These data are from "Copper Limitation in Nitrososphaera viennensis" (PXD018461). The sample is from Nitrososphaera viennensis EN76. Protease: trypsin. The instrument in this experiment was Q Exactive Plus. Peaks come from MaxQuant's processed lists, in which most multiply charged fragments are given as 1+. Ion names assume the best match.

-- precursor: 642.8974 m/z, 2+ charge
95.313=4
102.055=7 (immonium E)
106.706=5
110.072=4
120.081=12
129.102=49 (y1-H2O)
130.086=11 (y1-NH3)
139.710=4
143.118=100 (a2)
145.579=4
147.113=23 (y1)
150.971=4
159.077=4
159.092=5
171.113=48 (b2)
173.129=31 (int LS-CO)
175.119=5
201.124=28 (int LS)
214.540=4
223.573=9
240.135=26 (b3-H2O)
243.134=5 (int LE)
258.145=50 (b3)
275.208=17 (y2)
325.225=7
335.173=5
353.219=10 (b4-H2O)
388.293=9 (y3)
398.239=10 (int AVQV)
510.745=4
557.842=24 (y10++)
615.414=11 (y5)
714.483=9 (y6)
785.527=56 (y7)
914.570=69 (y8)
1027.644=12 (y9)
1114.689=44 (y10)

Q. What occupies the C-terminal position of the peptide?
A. Lysine, symbol K.

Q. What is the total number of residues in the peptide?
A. The peptide has 12 residues.

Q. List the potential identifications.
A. GLSLEAVQVLKK
Estimated confidence: 0.99